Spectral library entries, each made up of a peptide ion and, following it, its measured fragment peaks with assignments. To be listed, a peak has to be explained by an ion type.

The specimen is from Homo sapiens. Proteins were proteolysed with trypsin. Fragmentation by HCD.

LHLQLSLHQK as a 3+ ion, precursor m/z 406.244
725.431 = 38% = y6; 692.406 = 7% = b6; 612.346 = 53% = y5;
552.319 = 9% = y9^2; 525.312 = 23% = y4; 492.293 = 44% = b4;
466.239 = 9% = int(SLHQ); 427.246 = 7% = y7^2; 418.737 = 16% = y7-17^2;
412.229 = 43% = y3; 379.210 = 14% = int(HLQ); 368.549 = 41% = y9^3;
364.234 = 23% = b3; 346.708 = 8% = b6^2; 275.171 = 21% = y2;
266.124 = 14% = int(HQ); 263.160 = 6% = y4^2; 258.145 = 14% = y2-17;
257.162 = 8% = y2-18; 251.151 = 100% = b2; 242.150 = 16% = int(LQ);
223.155 = 24% = a2; 206.619 = 9% = y3^2; 147.113 = 6% = y1;
129.102 = 20% = y1-18; 110.072 = 98% = imm H
Match confidence: high, 99%

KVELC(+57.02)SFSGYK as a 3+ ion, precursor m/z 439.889
717.357 = 13% = b6; 699.350 = 4% = b6-18; 688.329 = 46% = y6;
670.318 = 9% = y6-18; 630.329 = 8% = b5; 601.303 = 30% = y5;
470.296 = 34% = b4; 454.229 = 100% = y4; 442.301 = 7% = a4;
367.197 = 24% = y3; 357.213 = 21% = b3; 310.176 = 14% = y2;
292.166 = 4% = y2-18; 229.118 = 4% = int(VE); 228.170 = 7% = b2;
147.113 = 36% = y1; 136.076 = 33% = imm Y; 133.043 = 52% = imm C(cam);
130.086 = 15% = y1-17; 129.102 = 41% = y1-18; 120.081 = 94% = imm F
Match confidence: high, 99%

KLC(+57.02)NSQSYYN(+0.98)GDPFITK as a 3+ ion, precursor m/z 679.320
1055.502 = 5% = y9; 981.442 = 3% = b8; 892.443 = 10% = y8;
818.384 = 8% = b7; 800.374 = 7% = b7-18; 777.415 = 6% = y7;
731.353 = 4% = b6; 605.367 = 31% = y5; 603.296 = 3% = b5;
459.262 = 3% = int(PFIT); 402.218 = 3% = b3; 400.690 = 3% = b7-18^2;
361.245 = 6% = y3; 358.213 = 6% = int(PFI); 279.098 = 3% = int(YN(+0.98));
251.103 = 4% = int(SY); 248.161 = 9% = y2; 245.129 = 16% = int(PF);
223.108 = 7% = int(SY-28); 217.134 = 8% = int(PF-28); 216.098 = 3% = int(SQ);
198.087 = 2% = int(SQ-18); 147.113 = 8% = y1; 136.076 = 100% = imm Y;
130.087 = 5% = y1-17; 129.103 = 25% = y1-18; 120.081 = 11% = imm F;
101.072 = 4% = imm Q
Match confidence: high, 99%

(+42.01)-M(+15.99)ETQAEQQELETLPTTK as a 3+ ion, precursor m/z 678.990
1287.691 = 6% = y11; 1031.552 = 8% = y9; 902.517 = 32% = y8;
799.405 = 7% = y14-18^2; 789.433 = 42% = y7; 660.388 = 41% = y6;
619.240 = 15% = b5; 601.228 = 4% = b5-18; 559.341 = 17% = y5;
555.243 = 5% = b5-64; 446.258 = 100% = y4; 442.753 = 4% = y8-18^2;
428.250 = 8% = y4-18; 420.143 = 5% = b3; 329.142 = 5% = int(QAE);
258.108 = 6% = int(EQ); 248.160 = 5% = y2; 243.133 = 5% = int(EL);
240.097 = 8% = int(EQ-18); 190.052 = 63% = b1; 129.102 = 5% = y1-18
Match confidence: fairly high, 90%